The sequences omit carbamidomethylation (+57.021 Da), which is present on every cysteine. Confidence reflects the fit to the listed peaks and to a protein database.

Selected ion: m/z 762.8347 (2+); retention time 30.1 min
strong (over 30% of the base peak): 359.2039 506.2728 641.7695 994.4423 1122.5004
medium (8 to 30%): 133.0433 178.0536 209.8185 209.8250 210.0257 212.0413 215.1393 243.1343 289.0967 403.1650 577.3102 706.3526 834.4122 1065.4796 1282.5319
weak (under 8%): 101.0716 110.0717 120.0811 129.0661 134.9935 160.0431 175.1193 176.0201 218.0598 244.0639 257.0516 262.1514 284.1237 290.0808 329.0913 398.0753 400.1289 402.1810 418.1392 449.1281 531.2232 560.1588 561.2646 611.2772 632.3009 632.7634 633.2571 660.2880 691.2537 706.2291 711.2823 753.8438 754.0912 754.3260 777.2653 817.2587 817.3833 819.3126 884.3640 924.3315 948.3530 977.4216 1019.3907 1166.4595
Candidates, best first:
  LECGACQEAFPSR	very strong
Chemical formula: C62H97N19O22S2 | Monoisotopic mass: 1523.6497 Da | Error: +3.4 ppm | Matched intensity: 78% | Backbone bonds with an ion: 11 of 12 | Protein: Zinc finger protein 142 (ZNF142, P52746) | Position in protein: 1354-1366 | Precursor neutral mass: 1523.655 Da | Residues the ladder does not order: L1-E2
Assigned peaks: 175.1193: y1+, 262.1514: y2+, 359.2039: y3+, 506.2728: y4+, 577.3102: y5+, 706.3526: y6+, 834.4122: y7+, 994.4423: y8+, 1065.4796: y9+, 1122.5004: y10+, 1282.5319: y11+, 641.7695: y11++, 243.1343: b2+, 403.1650: b3+, 531.2232: b5+, 691.2537: b6+, 819.3126: b7+, 948.3530: b8+, 1019.3907: b9+, 1166.4595: b10+, 817.3833: y7-NH3+, 977.4216: y8-NH3+, 632.7634: y11-H2O++, 633.2571: y11-NH3++, 215.1393: a2+, 754.3260: parent-NH3++, 129.0661: int(GA), 218.0598: int(CG), 289.0967: int(CQ), 290.0808: int(EC), 400.1289: int(CQE-H2O), 418.1392: int(CQE), 449.1281: int(CGAC), 101.0716: imm(Q), 120.0811: imm(F), 133.0433: imm(C(cam))

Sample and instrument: The sample was prepared from Homo sapiens. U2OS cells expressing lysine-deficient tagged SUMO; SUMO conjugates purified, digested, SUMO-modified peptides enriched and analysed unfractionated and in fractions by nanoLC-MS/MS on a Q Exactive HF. Experimental condition: strain: U2OS; material: cells; method: Q Exactive HF; fraction: F2. The protease here was trypsin. Frag. method: HCD.